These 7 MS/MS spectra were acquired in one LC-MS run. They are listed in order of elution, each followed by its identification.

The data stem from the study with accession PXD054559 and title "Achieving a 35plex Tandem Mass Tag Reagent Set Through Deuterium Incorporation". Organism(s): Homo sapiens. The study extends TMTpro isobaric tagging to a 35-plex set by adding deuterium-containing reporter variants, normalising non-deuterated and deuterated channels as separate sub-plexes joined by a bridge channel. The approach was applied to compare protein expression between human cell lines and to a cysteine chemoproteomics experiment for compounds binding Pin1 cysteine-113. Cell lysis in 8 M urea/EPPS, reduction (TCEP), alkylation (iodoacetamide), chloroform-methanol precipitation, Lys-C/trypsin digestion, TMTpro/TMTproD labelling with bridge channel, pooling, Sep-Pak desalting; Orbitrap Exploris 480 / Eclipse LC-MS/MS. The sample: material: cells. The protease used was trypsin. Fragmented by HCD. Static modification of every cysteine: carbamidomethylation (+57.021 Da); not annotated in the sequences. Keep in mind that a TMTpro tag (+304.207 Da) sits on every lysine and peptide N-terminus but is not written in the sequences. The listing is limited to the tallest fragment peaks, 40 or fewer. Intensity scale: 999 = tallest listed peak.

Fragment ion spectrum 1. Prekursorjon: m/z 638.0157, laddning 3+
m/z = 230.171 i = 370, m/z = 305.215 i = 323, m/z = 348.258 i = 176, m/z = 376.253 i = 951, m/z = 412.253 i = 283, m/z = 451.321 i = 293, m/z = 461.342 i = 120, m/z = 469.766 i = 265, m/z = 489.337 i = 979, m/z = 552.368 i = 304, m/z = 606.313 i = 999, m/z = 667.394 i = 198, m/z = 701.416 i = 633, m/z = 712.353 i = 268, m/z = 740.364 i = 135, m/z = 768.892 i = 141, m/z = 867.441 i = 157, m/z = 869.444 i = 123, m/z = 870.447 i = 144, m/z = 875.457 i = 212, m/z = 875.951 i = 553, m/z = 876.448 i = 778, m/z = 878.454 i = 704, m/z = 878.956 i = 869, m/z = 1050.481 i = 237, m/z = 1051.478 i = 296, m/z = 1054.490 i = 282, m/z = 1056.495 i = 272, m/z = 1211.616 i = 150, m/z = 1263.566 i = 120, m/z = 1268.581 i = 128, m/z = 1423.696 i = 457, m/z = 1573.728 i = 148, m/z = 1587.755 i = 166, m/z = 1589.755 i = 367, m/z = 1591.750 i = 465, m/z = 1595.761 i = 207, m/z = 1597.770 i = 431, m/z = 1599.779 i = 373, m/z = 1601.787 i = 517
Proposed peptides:
1. ALPDSGEDRDTK | confident
Chemical formula: C68[13C]14H136N18[15N]4O29
Order not fixed by the main ion series: P3-D4, S5-E7
Ion assignments:
y1	451.321
y2	552.368
y3	667.394
y4^2	412.253
y5^2	469.766
y8	1211.616
y8^2	606.313
y10	1423.696
y10^2	712.353
y11^2	768.892
b1	376.253
b2	489.337
b4	701.416
a1	348.258
a2	461.342
intact tag	305.215

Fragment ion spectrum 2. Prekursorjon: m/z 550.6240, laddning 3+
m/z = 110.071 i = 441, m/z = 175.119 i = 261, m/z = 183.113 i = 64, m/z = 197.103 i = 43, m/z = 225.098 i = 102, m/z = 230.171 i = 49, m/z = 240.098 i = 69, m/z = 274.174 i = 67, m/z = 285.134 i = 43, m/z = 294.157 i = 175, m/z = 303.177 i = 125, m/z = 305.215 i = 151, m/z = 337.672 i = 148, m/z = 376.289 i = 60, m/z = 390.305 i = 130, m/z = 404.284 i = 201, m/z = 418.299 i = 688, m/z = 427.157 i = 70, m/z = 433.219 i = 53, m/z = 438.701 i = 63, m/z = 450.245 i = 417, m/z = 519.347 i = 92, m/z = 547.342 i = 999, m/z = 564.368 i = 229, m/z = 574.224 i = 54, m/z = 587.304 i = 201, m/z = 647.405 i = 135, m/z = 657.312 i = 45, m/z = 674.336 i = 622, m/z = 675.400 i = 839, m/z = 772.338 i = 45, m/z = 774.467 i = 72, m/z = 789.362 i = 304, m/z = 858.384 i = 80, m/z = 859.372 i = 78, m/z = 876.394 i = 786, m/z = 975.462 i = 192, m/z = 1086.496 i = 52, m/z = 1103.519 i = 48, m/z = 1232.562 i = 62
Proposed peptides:
1. LEQVSDSHFQR | confident
Chemical formula: C65[13C]7H113N19[15N]2O23
Order not fixed by the main ion series: none
Ion assignments:
y1	175.119
y2	303.177
y3	450.245
y4	587.304
y4^2	294.157
y5	674.336
y5^2	337.672
y6	789.362
y7	876.394
y7^2	438.701
y8	975.462
y9	1103.519
y10	1232.562
b1	418.299
b2	547.342
b3	675.400
b4	774.467
y3-NH3	433.219
y5-NH3	657.312
y6-NH3	772.338
y7-H2O	858.384
y7-NH3	859.372
y9-NH3	1086.496
a1	390.305
a2	519.347
a3	647.405
SH-CO internal	197.103
SH internal	225.098
HF internal	285.134
SDSH internal	427.157
immonium H	110.071
intact tag	305.215

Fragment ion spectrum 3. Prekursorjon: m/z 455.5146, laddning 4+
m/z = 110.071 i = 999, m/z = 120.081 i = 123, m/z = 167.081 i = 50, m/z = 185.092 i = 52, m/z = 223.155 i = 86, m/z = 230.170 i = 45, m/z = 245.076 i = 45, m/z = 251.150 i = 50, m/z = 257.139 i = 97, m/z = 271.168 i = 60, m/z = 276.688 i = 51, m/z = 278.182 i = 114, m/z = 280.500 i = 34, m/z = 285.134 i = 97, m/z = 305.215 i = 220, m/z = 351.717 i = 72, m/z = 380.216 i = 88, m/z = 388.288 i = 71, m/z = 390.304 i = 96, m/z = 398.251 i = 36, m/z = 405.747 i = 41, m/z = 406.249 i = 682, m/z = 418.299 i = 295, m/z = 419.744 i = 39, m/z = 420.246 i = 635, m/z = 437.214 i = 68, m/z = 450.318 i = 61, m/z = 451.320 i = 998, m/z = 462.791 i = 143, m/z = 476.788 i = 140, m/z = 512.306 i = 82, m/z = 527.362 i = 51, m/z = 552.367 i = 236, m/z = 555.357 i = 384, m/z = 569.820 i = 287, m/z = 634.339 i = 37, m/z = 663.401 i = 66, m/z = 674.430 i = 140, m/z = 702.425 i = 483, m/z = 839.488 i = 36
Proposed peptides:
1. IHFHIADETK | confident
Chemical formula: C71[13C]14H133N17[15N]4O22
Order not fixed by the main ion series: none
Ion assignments:
y1	451.320
y2	552.367
y2^2	276.688
b1	418.299
b2	555.357
b2^2	278.182
b3	702.425
b3^2	351.717
b4	839.488
b4^2	420.246
b4^3	280.500
b5^2	476.788
b6^2	512.306
b7^2	569.820
b7^3	380.216
b8^2	634.339
y3-H2O	663.401
a1	390.304
a2	527.362
a3	674.430
HI-CO internal	223.155
DE internal	245.076
HI internal	251.150
HF-CO internal	257.139
HF internal	285.134
HIAD internal	437.214
immonium H	110.071
immonium F	120.081
intact tag	305.215

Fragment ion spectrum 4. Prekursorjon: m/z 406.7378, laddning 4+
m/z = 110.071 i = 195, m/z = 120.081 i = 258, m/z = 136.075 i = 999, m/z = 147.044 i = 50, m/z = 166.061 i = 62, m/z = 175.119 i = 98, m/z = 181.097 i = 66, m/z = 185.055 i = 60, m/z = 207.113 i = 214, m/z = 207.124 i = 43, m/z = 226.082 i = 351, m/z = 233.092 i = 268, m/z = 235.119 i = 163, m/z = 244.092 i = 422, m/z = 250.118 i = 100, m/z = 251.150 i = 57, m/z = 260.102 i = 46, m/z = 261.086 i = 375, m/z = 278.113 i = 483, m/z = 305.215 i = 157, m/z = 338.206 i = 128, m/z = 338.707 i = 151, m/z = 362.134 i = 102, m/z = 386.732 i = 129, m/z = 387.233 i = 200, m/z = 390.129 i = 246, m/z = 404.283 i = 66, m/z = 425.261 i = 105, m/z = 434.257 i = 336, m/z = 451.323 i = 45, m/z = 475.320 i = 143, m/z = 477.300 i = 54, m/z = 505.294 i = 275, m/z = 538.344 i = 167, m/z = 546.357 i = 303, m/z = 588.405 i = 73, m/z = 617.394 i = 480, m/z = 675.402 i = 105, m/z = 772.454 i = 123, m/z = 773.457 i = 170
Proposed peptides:
1. EALSFPHLHLR | confident
Chemical formula: C69[13C]7H119N19[15N]2O18
Order not fixed by the main ion series: L3-F5, H9-L10
Ion assignments:
y1	175.119
y3	425.261
y4	538.344
y5	675.402
y5^2	338.206
y6	772.454
y6^2	386.732
b1	434.257
b2	505.294
a2	477.300
immonium H	110.071
immonium F	120.081
intact tag	305.215

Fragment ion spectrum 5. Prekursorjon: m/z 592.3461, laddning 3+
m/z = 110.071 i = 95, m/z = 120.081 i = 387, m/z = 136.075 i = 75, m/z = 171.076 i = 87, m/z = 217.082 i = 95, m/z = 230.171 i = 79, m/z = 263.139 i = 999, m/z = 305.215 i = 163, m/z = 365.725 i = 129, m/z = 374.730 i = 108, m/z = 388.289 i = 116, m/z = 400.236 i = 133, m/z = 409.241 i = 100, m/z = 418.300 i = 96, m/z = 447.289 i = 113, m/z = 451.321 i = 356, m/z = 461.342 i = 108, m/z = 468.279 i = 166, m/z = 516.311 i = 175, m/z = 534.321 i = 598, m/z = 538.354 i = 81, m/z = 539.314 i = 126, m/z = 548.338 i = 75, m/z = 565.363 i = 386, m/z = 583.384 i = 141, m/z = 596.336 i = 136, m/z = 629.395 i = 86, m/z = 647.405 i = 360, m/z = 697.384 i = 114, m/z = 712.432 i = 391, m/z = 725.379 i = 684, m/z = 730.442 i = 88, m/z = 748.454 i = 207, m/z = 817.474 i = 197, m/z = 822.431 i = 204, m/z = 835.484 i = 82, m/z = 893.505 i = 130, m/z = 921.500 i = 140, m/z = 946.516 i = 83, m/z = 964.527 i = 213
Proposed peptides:
1. AASITSEVFNK | confident
Chemical formula: C67[13C]14H133N15[15N]4O24
Order not fixed by the main ion series: A1-A2
Ion assignments:
y1	451.321
y2	565.363
y3	712.432
b2	447.289
b3	534.321
b4	647.405
b5	748.454
b6	835.484
b7	964.527
y2-NH3	548.338
b3-H2O	516.311
b4-H2O	629.395
b5-H2O	730.442
b6-H2O	817.474
b7-H2O	946.516
SE internal	217.082
immonium F	120.081
intact tag	305.215

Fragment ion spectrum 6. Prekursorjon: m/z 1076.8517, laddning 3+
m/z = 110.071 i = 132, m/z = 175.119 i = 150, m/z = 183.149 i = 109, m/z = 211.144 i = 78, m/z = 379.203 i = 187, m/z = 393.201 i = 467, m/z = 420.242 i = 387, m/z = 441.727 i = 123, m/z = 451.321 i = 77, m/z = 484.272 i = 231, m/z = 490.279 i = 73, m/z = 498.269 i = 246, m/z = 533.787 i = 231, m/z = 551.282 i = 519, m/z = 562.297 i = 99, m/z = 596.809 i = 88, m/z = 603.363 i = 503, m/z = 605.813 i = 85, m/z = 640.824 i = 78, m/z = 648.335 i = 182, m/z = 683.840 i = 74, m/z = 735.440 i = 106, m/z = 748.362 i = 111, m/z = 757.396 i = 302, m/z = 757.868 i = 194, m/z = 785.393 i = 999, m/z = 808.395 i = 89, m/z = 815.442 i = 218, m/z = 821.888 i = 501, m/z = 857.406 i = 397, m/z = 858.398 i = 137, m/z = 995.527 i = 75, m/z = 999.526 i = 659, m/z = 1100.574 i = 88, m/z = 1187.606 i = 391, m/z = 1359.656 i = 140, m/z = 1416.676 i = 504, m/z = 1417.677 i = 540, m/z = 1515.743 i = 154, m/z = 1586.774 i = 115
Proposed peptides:
1. DMPHPLAGSSSEEAVGGDSTPSPDLLMAR | confident
Chemical formula: C129[13C]7H219N35[15N]2O49S2
Order not fixed by the main ion series: S10-E13, G17-D18, P21-S22, P23-D24, L26-A28
Ion assignments:
y1	175.119
y4	490.279
y5	603.363
y7	815.442
y9	999.526
y10	1100.574
y11	1187.606
y13	1359.656
y14	1416.676
y15	1515.743
y16	1586.774
b1	420.242
b2	551.282
b3	648.335
b4	785.393
b4^2	393.201
b5^2	441.727
b6	995.527
b6^2	498.269
b7^2	533.787
b8^2	562.297
b9^2	605.813
b13^2	821.888
b14^2	857.406
b9-H2O^2	596.809
b11-H2O^2	683.840
b12-H2O^2	748.362
b26-H2O^2	1417.677
a4	757.396
PL-CO internal	183.149
PL internal	211.144
immonium H	110.071

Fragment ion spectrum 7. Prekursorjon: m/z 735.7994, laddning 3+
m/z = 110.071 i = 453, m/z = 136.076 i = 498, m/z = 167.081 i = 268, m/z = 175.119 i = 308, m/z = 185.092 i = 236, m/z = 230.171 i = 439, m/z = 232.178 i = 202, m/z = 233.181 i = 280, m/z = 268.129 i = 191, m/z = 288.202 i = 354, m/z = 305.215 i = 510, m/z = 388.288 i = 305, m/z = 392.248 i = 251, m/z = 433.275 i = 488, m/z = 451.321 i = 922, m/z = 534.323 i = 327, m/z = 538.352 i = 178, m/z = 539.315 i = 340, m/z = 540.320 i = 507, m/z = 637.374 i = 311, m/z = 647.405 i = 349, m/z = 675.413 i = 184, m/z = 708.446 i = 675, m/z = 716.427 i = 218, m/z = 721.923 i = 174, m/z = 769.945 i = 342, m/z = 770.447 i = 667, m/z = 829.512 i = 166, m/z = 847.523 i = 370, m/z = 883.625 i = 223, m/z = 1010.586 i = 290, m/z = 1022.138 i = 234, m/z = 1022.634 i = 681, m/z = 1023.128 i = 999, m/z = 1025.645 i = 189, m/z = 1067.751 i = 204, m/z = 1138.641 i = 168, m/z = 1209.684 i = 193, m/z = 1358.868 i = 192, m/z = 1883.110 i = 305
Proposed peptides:
1. QTLSIYQALKK | confident
Chemical formula: C83[13C]21H176N18[15N]6O26
Order not fixed by the main ion series: S4-I5
Ion assignments:
y1	451.321
y2	883.625
y4	1067.751
y6	1358.868
b1	433.275
b2	534.323
b3	647.405
b5	847.523
b6	1010.586
b7	1138.641
b8	1209.684
b4-H2O	716.427
b5-H2O	829.512
immonium Y	136.076
intact tag	305.215